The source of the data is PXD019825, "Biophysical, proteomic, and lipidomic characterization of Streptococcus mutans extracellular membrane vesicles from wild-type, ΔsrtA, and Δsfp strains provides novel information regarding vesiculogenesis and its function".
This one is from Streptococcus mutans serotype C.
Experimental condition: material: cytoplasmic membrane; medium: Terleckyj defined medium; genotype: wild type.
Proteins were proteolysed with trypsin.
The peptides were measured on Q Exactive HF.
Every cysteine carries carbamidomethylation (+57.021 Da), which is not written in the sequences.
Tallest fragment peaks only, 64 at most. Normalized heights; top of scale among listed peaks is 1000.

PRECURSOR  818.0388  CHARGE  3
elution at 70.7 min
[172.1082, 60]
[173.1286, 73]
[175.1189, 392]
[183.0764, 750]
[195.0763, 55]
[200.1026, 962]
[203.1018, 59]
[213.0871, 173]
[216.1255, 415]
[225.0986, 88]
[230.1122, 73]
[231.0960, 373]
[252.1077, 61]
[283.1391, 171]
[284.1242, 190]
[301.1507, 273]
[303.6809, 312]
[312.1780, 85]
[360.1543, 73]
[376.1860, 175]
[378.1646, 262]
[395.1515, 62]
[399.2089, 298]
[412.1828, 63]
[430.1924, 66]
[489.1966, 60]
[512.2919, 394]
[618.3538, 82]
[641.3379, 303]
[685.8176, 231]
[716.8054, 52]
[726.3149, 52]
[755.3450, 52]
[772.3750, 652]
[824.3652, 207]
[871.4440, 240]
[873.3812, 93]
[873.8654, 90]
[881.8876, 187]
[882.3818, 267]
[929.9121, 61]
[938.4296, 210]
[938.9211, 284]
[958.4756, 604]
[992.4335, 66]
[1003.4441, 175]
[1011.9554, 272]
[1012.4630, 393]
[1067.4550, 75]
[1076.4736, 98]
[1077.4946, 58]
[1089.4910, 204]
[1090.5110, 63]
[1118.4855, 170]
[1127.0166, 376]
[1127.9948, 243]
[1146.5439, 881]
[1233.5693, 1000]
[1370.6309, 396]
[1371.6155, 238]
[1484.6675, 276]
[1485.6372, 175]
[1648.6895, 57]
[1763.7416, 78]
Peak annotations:
175.1189,y1 +R
312.1780,y2 +H
399.2089,y3 +S
512.2919,y4 +L
641.3379,y5 +E
772.3750,y6 +M
871.4440,y7 +V
958.4756,y8 +S
1146.5439,y10 +GM
1233.5693,y11 +S
1370.6309,y12 +H
685.8176,y12(2+)
1484.6675,y13 +N
824.3652,y14(2+) +Y
881.8876,y15(2+) +D
938.4296,y16(2+) +L
1011.9554,y17(2+) +F
1076.4736,y18(2+) +E
1127.0166,y19(2+) +T
200.1026,b2 +AQ
301.1507,b3 +T
430.1924,b4 +E
755.3450,y6-NH3
873.3812,y15-NH3(2+)
929.9121,y16-NH3(2+)
1003.4441,y17-NH3(2+)
1118.4855,y19-NH3(2+)
183.0764,b2-NH3
283.1391,b3-H2O
284.1242,b3-NH3
412.1828,b4-H2O
172.1082,a2
203.1018,TE-CO internal
213.0871,TE-H2O internal
225.0986,HS internal
230.1122,QT internal
231.0960,TE internal
252.1077,NH internal
360.1543,TEF-H2O internal
376.1860,FLD internal
378.1646,TEF internal
882.3818,y15(2+) isotope
1012.4630,y17(2+) isotope
Sequences that fit:
* AQTEFLDYNHSGMSVMELSHR 0.99
Mass error: -0.1 ppm
Matched intensity: 81%
Bond coverage: 18 of 20
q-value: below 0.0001
Taxon: Streptococcus mutans
Neutral mass: 2451.095 Da
Stretches of unproven order: A1-Q2, G12-M13